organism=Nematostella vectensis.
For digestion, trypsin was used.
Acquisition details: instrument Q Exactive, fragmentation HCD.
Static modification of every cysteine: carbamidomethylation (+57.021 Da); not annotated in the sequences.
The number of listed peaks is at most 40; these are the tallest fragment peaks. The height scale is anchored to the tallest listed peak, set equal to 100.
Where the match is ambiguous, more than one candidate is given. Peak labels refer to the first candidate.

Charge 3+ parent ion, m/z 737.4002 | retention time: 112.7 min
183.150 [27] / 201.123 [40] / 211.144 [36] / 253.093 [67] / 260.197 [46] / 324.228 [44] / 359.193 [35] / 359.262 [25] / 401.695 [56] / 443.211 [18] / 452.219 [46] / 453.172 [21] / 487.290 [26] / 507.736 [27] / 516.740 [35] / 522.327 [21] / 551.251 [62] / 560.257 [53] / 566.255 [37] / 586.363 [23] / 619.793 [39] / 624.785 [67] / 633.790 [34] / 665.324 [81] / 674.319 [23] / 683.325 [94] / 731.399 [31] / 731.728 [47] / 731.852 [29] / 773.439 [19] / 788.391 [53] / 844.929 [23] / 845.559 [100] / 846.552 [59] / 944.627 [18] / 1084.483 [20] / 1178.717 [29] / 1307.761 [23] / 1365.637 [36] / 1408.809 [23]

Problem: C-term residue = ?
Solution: K, lysine.

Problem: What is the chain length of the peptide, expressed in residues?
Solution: 19 residues in total.

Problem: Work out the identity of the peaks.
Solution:
| m/z | ion |
|---|---|
| 183.150 | int. PI-CO |
| 211.144 | int. PI |
| 253.093 | b2 |
| 260.197 | y2 |
| 324.228 | int. PIL |
| 359.262 | y3 |
| 401.695 | b7^2 |
| 443.211 | b8-H2O^2 |
| 452.219 | b8^2 |
| 453.172 | b4 |
| 487.290 | int. PILY |
| 507.736 | b9-H2O^2 |
| 516.740 | b9^2 |
| 522.327 | y4 |
| 551.251 | b10-H2O^2 |
| 560.257 | b10^2 |
| 566.255 | b5 |
| 586.363 | int. PILYV |
| 624.785 | b11-H2O^2 |
| 633.790 | b11^2 |
| 665.324 | b6 |
| 674.319 | b12-H2O^2 |
| 683.325 | b12^2 |
| 731.399 | precursor-H2O^3 |
| 731.728 | precursor-NH3^3 |
| 731.852 | b13^2 |
| 773.439 | y13^2 |
| 788.391 | b14^2 |
| 844.929 | b15^2 |
| 1178.717 | y10 |
| 1307.761 | y11 |
| 1365.637 | b12 |
| 1408.809 | y12 |

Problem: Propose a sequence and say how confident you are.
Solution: HDAEIVHTESFVPILYVLK
Reliability: 99%

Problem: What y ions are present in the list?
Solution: y2, y3, y4, y10, y11, y12 and y13.